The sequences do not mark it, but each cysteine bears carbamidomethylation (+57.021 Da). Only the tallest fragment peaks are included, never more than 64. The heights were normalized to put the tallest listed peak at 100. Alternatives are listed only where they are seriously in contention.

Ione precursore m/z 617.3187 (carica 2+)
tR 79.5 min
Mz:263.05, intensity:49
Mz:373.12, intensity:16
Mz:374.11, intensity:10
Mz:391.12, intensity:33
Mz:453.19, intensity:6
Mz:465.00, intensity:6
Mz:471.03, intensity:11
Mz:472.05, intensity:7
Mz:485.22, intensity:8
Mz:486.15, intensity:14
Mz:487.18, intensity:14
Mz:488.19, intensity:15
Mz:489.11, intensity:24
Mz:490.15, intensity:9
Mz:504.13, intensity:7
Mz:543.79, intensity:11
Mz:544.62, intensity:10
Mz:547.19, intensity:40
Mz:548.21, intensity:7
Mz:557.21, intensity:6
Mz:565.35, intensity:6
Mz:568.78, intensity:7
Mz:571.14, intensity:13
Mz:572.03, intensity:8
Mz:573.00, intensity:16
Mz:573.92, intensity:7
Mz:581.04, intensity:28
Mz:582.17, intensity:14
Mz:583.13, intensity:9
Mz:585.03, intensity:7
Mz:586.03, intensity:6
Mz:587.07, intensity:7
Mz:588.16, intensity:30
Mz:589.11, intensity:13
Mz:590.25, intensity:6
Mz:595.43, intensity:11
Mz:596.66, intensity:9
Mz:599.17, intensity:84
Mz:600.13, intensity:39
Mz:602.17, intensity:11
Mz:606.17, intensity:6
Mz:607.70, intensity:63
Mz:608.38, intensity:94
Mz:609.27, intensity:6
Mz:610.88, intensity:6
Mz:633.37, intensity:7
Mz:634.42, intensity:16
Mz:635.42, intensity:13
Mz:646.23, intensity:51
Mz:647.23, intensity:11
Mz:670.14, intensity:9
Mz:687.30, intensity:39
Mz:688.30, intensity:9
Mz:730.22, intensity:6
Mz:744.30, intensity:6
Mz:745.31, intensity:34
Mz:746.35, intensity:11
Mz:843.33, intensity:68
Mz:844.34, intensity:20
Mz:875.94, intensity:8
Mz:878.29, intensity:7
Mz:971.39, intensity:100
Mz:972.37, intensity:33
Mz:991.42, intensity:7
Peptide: NM(ox)VGAVVGVQPF [confident]
Monoisotopic mass: 1232.6223 Da
Error: +0.4 ppm
Matched intensity: 55%
Backbone bonds with an ion: 6 of 11
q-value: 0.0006
Protein match: Bifunctional protein PutA (putA, P09546)
Location: 1077-1088
Observed mass: 1232.623 Da
Termini: one end was not made by the enzyme
Order taken from the database: N1-A5, P11-F12
Labelled peaks:
Mz:263.05, intensity:49, assignment:y2
Mz:373.12, intensity:16, assignment:y3-H2O
Mz:374.11, intensity:10, assignment:none
Mz:391.12, intensity:33, assignment:y3
Mz:453.19, intensity:6, assignment:none
Mz:465.00, intensity:6, assignment:none
Mz:471.03, intensity:11, assignment:b5-H2O
Mz:472.05, intensity:7, assignment:none
Mz:485.22, intensity:8, assignment:none
Mz:486.15, intensity:14, assignment:none
Mz:487.18, intensity:14, assignment:none
Mz:488.19, intensity:15, assignment:none
Mz:489.11, intensity:24, assignment:b5
Mz:490.15, intensity:9, assignment:y4
Mz:504.13, intensity:7, assignment:none
Mz:543.79, intensity:11, assignment:none
Mz:544.62, intensity:10, assignment:none
Mz:547.19, intensity:40, assignment:y5
Mz:548.21, intensity:7, assignment:y5 isotope
Mz:557.21, intensity:6, assignment:none
Mz:565.35, intensity:6, assignment:none
Mz:568.78, intensity:7, assignment:none
Mz:571.14, intensity:13, assignment:b6-NH3
Mz:572.03, intensity:8, assignment:none
Mz:573.00, intensity:16, assignment:none
Mz:573.92, intensity:7, assignment:none
Mz:581.04, intensity:28, assignment:none
Mz:582.17, intensity:14, assignment:none
Mz:583.13, intensity:9, assignment:none
Mz:585.03, intensity:7, assignment:none
Mz:586.03, intensity:6, assignment:none
Mz:587.07, intensity:7, assignment:none
Mz:588.16, intensity:30, assignment:b6
Mz:589.11, intensity:13, assignment:b6 isotope
Mz:590.25, intensity:6, assignment:none
Mz:595.43, intensity:11, assignment:none
Mz:596.66, intensity:9, assignment:none
Mz:599.17, intensity:84, assignment:none
Mz:600.13, intensity:39, assignment:none
Mz:602.17, intensity:11, assignment:none
Mz:606.17, intensity:6, assignment:none
Mz:607.70, intensity:63, assignment:none
Mz:608.38, intensity:94, assignment:p-H2O++
Mz:609.27, intensity:6, assignment:none
Mz:610.88, intensity:6, assignment:none
Mz:633.37, intensity:7, assignment:none
Mz:634.42, intensity:16, assignment:none
Mz:635.42, intensity:13, assignment:none
Mz:646.23, intensity:51, assignment:y6
Mz:647.23, intensity:11, assignment:y6 isotope
Mz:670.14, intensity:9, assignment:b7-NH3
Mz:687.30, intensity:39, assignment:b7
Mz:688.30, intensity:9, assignment:b7 isotope
Mz:730.22, intensity:6, assignment:none
Mz:744.30, intensity:6, assignment:b8
Mz:745.31, intensity:34, assignment:y7
Mz:746.35, intensity:11, assignment:y7 isotope
Mz:843.33, intensity:68, assignment:b9
Mz:844.34, intensity:20, assignment:b9 isotope
Mz:875.94, intensity:8, assignment:none
Mz:878.29, intensity:7, assignment:none
Mz:971.39, intensity:100, assignment:b10
Mz:972.37, intensity:33, assignment:none
Mz:991.42, intensity:7, assignment:none

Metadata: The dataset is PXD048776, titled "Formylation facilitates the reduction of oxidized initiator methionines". Sample source (organism): Escherichia coli. Sample details: method: C18 nanoLC, Orbitrap Fusion Lumos, positive mode, DDA CID. The protease here was trypsin. Fragmentation used: CID. Low-resolution MS/MS; allow 0.5 m/z on fragment masses.